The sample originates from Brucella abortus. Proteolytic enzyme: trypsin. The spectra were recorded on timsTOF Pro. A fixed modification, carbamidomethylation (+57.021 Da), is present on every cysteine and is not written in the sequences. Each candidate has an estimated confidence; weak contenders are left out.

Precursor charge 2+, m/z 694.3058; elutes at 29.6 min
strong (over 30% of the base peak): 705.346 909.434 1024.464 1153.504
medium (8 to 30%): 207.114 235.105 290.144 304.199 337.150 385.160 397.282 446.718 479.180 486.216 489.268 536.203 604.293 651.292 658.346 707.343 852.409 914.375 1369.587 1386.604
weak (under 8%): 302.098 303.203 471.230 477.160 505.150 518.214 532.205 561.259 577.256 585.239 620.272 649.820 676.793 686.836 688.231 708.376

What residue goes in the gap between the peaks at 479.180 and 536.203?
Observed difference: 57.023. Matching residue: glycine (G). Residue mass: 57.021.

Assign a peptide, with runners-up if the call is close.
SFEDGFTDADGVK
Estimated confidence: secure

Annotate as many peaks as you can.
207.114,a2
235.105,b2
302.098,internal-EDG
303.203,y3
479.180,b4
489.268,y5
536.203,b5
577.256,y11 2+
604.293,y6
705.346,y7
852.409,y8
909.434,y9
1024.464,y10
1153.504,y11

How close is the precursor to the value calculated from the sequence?
With a calculated m/z of 694.3042, the error comes to +2.2 ppm.

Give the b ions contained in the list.
b2, b4 and b5.

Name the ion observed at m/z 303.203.
m/z 303.203 represents y3, namely the last 3 residues (GVK), charge 1+.